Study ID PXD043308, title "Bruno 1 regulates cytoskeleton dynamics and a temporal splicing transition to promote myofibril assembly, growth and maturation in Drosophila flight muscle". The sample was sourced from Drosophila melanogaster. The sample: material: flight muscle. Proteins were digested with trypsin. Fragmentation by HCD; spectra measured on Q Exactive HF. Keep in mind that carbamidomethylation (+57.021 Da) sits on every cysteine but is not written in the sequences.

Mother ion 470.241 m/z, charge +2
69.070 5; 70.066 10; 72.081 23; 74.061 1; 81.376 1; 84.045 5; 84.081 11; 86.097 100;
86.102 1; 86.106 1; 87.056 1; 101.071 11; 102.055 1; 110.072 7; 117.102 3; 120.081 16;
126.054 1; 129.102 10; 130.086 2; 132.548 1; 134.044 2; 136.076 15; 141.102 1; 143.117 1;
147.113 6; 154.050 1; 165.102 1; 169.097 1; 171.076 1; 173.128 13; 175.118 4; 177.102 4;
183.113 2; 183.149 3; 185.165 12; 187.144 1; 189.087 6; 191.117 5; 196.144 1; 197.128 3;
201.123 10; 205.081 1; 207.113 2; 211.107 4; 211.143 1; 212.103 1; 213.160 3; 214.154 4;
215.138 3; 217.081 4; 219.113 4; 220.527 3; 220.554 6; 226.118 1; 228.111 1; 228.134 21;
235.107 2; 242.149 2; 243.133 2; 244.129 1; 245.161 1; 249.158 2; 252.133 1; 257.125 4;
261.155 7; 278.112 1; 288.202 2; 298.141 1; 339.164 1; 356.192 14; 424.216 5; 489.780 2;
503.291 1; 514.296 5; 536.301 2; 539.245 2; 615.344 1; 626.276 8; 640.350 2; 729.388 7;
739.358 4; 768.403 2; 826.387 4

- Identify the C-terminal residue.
  Lysine, i.e. K.

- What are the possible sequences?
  {"ISLSDYNK": 0.99}

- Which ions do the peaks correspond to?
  {"y1": 147.113, "y2": 261.155, "y3": 424.216, "y4": 539.245, "y5": 626.276, "y6": 739.358, "y7": 826.387, "b2": 201.123, "y1-18": 129.102, "y1-17": 130.086, "y2-17": 244.129, "b2-18": 183.113, "a2": 173.128, "imm. K-17": 84.081, "imm. L/I": 86.097, "imm. N": 87.056, "imm. Y": 136.076}

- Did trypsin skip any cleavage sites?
  No site was missed.

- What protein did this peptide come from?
  Tubulin polymerization-promoting protein homolog (ringer, Q9VV43), residues 93 to 100.

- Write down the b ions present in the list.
  b2.